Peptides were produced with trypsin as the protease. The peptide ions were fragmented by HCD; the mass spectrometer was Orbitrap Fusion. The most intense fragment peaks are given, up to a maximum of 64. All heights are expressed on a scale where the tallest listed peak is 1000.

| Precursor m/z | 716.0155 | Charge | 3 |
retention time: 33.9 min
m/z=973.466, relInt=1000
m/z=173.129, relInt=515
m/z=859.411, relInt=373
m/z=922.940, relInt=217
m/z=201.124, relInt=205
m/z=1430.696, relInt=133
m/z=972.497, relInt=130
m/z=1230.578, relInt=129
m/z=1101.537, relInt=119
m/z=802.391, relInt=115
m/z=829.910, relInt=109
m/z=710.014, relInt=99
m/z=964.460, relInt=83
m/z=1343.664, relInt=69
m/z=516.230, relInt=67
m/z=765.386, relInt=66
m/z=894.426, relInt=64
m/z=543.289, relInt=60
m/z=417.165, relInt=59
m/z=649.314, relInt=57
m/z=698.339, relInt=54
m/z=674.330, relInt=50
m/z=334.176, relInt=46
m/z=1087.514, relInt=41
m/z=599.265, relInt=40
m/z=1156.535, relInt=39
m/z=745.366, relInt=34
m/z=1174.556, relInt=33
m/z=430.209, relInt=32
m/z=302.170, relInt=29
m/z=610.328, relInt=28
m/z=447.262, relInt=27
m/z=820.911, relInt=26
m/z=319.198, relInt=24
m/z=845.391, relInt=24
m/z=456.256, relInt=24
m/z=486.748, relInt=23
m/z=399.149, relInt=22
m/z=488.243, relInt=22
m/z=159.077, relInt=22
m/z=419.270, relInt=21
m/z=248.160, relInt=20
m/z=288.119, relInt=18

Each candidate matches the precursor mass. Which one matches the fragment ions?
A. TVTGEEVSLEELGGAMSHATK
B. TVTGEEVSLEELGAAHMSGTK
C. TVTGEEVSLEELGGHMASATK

The answer is A, TVTGEEVSLEELGGAMSHATK.

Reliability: very strong, 99%
Peak assignments:
y2: 248.16
y3: 319.20
y4: 456.26
y5: 543.29
y6: 674.33
y7: 745.37
y8: 802.39
y9: 859.41
y9^2: 430.21
y10: 972.50
y10^2: 486.75
y11: 1101.54
y12: 1230.58
y13: 1343.66
y14: 1430.70
y15^2: 765.39
y16^2: 829.91
y17^2: 894.43
y18^2: 922.94
y19^2: 973.47
y19^3: 649.31
b2: 201.12
b3: 302.17
b11: 1174.56
y16-H2O^2: 820.91
y19-H2O^2: 964.46
b6-H2O: 599.27
b7-H2O: 698.34
b11-H2O: 1156.54
a2: 173.13
parent-H2O^3: 710.01
internal-TG: 159.08
internal-TGE: 288.12
internal-TGEE: 417.17